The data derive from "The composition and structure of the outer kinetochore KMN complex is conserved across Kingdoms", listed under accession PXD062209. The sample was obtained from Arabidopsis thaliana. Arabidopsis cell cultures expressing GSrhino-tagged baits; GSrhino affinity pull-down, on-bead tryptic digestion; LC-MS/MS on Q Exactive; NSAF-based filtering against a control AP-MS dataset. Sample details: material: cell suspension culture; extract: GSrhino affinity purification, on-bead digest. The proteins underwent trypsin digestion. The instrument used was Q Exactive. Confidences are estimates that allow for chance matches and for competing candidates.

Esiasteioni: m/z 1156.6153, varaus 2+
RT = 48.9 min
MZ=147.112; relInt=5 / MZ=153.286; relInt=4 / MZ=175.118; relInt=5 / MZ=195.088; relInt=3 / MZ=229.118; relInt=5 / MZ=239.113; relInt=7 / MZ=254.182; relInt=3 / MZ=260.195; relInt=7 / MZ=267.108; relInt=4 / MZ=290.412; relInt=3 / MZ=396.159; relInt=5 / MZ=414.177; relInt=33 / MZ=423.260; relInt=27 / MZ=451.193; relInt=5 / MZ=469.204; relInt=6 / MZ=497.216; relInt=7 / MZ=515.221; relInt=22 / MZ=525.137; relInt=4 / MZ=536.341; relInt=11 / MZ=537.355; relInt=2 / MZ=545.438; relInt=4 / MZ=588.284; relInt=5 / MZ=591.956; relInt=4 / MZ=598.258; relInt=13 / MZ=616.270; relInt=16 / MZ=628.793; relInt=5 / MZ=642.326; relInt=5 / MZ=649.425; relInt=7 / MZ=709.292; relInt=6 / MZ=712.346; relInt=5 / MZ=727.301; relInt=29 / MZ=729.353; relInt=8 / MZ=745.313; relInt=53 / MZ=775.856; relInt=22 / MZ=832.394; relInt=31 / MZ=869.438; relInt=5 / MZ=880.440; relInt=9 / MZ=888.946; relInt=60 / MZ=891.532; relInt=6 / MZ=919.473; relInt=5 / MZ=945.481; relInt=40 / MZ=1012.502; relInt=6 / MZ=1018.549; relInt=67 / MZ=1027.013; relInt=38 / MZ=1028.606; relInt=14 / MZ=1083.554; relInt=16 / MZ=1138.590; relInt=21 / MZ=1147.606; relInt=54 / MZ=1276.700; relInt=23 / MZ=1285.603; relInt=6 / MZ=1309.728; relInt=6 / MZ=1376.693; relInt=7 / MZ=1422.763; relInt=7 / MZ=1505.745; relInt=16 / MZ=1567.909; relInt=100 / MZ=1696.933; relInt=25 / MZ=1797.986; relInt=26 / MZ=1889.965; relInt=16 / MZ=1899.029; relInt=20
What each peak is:
* 1567.909 = y_13
* 1018.549 = y_17(2+)
* 888.946 = b_15(2+)
* 1147.606 = precursor-18(2+)
* 745.313 = b_6
* 945.481 = b_16(2+)
* 1027.013 = b_17(2+)
* 414.177 = b_3
* 832.394 = b_14(2+)
* 727.301 = b_6-18
* 423.260 = y_3
* 1797.986 = y_15
* 1696.933 = y_14
* 775.856 = b_13(2+)
* 515.221 = b_4
* 1899.029 = y_16
* 1083.554 = b_18(2+)
* 1889.965 = b_16
* 616.270 = b_5
* 1028.606 = y_8
* 598.258 = b_5-18
* 536.341 = y_4
* 260.195 = y_2
* 649.425 = y_5
* 239.113 = int(HT)
* 497.216 = b_4-18
* 469.204 = int(EHTT)
* 396.159 = b_3-18
* 147.112 = y_1
* 267.108 = int(EH)
First choice: FEHTTEPSELIHELLIYLK - confident
PTMs: none | Elemental formula: C108H166N24O32 | Monoisotopic mass: 2311.2100 Da | Bonds covered: 12 of 18 | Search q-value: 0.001 | Observed mass: 2311.216 Da